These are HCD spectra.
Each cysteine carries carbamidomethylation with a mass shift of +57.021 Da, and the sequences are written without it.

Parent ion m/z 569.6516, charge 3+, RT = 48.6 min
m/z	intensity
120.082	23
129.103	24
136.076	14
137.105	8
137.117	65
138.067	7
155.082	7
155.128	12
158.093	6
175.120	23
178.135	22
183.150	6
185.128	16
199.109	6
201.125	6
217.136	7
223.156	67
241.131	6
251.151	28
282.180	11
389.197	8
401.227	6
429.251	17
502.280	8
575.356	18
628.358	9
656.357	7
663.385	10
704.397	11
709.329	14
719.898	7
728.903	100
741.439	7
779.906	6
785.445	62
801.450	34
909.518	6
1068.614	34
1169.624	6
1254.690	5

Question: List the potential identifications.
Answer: HIMTRPGIPESSLLR
How sure: very strong, 99%

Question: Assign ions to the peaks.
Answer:
- 155.082: int PG
- 158.093: y1-17
- 175.120: y1
- 201.125: int SL
- 223.156: a2
- 251.151: b2
- 389.197: int MTR
- 401.227: y7^2
- 502.280: b9^2
- 575.356: y5
- 663.385: y12^2
- 704.397: y6
- 719.898: y13-18^2
- 728.903: y13^2
- 785.445: y14^2
- 801.450: y7
- 1068.614: y10

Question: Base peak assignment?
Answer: m/z 728.903, ion y13^2, the last 13 residues (MTRPGIPESSLLR), charge 2+.

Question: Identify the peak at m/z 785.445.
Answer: m/z 785.445 is labelled y14^2, which refers to the last 14 residues (IMTRPGIPESSLLR), charge 2+.

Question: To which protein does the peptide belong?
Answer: General transcription factor 3C polypeptide 1 (GTF3C1, Q12789), residues 2009 to 2023.

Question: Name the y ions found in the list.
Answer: y1, y5, y6, y7, y10, y12, y13 and y14.